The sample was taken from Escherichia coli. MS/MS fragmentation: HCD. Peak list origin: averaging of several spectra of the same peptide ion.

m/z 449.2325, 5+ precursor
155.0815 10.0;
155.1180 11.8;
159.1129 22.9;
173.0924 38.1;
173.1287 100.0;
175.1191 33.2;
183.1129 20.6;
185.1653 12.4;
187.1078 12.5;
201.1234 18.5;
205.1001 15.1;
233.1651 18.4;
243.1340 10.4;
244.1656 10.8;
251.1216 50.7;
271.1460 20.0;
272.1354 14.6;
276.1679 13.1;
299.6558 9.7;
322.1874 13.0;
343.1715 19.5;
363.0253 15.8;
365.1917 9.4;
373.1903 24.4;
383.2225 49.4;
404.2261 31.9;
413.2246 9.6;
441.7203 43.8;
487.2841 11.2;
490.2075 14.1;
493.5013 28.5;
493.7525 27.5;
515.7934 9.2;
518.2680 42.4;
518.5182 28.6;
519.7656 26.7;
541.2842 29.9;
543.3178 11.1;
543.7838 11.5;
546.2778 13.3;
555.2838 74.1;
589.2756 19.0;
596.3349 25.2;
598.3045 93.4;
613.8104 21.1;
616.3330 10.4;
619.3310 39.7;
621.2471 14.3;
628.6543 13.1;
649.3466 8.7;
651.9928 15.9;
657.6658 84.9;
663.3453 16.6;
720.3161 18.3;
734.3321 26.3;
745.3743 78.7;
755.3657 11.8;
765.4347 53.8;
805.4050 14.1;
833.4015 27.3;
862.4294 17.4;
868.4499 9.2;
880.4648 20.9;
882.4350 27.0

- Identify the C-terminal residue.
  Arginine, R.

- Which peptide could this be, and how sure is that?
  ATVSMRDMLKAGVHFGHQTR
Confidence in the match: 99%
Could also be: none

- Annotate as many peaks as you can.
  175.1191 y1, 276.1679 y2, 404.2261 y3, 541.2842 y4, 271.1460 y4++, 598.3045 y5, 299.6558 y5++, 745.3743 y6, 373.1903 y6++, 882.4350 y7, 441.7203 y7++, 519.7656 y9++, 555.2838 y10++, 619.3310 y11++, 413.2246 y11+++, 628.6543 y16+++, 657.6658 y17+++, 173.0924 b2, 546.2778 y10-H2O++, 868.4499 y15-NH3++, 155.0815 b2-H2O, 244.1656 a3, 159.1129 internal VS-CO, 173.1287 internal TV-CO, 183.1129 internal TV-H2O, 187.1078 internal VS, 201.1234 internal TV, 205.1001 internal FG, 272.1354 internal RD, 365.1917 internal AGVH, 490.2075 internal SMRD

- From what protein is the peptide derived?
  Small ribosomal subunit protein uS2 (rpsB, P0A7V0), residues 2 to 21.

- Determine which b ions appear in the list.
  b2.